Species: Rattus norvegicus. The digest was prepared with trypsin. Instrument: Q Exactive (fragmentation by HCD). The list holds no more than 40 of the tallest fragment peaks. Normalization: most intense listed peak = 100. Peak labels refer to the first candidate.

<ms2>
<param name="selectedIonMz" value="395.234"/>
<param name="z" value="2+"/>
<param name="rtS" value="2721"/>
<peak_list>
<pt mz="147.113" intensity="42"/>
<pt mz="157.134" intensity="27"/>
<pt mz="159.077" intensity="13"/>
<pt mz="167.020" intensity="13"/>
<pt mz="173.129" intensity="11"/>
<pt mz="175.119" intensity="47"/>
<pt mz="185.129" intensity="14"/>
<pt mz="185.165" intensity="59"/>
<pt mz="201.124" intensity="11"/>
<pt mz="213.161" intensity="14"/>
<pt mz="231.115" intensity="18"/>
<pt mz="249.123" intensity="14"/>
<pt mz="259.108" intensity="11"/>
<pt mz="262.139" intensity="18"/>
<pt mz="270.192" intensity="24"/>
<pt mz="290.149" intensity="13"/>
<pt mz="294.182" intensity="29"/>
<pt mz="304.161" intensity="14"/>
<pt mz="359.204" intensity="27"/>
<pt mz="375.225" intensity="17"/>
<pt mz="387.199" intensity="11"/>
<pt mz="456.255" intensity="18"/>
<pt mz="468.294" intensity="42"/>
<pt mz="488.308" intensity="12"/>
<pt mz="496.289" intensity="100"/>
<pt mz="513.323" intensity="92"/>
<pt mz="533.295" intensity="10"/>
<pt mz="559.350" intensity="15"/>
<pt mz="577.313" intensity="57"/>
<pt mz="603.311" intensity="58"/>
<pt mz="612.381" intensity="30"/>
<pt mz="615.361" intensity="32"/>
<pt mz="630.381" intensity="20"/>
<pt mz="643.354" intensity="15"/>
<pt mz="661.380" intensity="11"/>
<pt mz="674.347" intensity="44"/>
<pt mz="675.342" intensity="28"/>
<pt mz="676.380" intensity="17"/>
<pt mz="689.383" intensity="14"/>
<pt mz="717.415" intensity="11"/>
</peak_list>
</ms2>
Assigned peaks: y1 at 147.113; b2 at 159.077; y2 at 262.139; y3 at 375.225; y4 at 488.308; y5 at 559.350; y6-H2O at 612.381; y6 at 630.381; y7 at 717.415
Top candidate: ASAALLDK via the M+1 peak - 85% or IVAM[+15.9949]IAR - 10%
The fragments do not clearly separate these candidates.
Molecular formula: C34H61N9O12; Calculated monoisotopic mass: 787.4440 Da; Intensity explained: 17%; Stretches of unproven order: none